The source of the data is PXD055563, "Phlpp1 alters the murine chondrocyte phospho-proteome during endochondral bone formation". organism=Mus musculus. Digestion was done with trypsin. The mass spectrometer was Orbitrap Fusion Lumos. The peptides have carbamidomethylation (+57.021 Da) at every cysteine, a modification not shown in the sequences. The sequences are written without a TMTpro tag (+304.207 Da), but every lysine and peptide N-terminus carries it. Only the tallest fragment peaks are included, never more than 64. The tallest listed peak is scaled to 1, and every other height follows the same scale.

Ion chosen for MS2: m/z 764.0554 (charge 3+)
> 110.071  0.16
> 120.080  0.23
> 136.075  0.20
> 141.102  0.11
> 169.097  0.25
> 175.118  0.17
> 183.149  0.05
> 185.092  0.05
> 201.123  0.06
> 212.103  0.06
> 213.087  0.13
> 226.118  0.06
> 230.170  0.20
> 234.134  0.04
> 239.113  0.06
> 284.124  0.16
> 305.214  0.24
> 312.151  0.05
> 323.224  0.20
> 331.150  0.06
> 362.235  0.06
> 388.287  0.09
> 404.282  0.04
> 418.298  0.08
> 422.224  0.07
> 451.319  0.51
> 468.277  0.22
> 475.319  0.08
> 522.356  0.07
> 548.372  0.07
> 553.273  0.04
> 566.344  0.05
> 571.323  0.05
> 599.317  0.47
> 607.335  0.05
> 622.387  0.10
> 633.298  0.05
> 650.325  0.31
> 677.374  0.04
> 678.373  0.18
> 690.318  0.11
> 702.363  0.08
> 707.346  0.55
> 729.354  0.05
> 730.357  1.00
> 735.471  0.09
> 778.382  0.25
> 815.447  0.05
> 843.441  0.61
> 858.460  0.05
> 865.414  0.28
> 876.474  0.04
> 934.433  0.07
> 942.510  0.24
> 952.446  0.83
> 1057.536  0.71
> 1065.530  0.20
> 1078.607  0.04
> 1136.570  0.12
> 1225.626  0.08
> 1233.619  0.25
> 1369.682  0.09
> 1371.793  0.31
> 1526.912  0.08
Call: YMMIVDPAISSAGPAGSYR, probability 99%
Modified residues: only the fixed ones | Monoisotopic mass: 2289.1458 Da | Precursor error: -0.6 ppm | Matched intensity: 71% | Backbone bonds with an ion: 15 of 18 | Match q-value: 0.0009 | From protein: Lysosomal alpha-glucosidase (Gaa, P70699) | Position in protein: 438-456 | Species: Mus musculus | Order not shown by the fragments: A15-Y18
Labelled peaks: b3 at 730.357, y10 at 952.446, b6 at 1057.536, b4 at 843.441, y7 at 707.346, b2 at 599.317, y6 at 650.325, y9 at 865.414, y13 at 1233.619, y8 at 778.382, int. PA at 169.097, whole tag at 305.214, b5 at 942.510, b1 at 468.277, y11 at 1065.530, immonium Y at 136.075, y1 at 175.118, int. DPA at 284.124, int. DP at 213.087, y12 at 1136.570, int. PA-CO at 141.102, y7-NH3 at 690.318, a3 at 702.363, b8 at 1225.626, y10-H2O at 934.433, int. AGP at 226.118, int. IS at 201.123, y6-NH3 at 633.298, a4 at 815.447, int. DP-CO at 185.092, a2 at 571.323, y5 at 553.273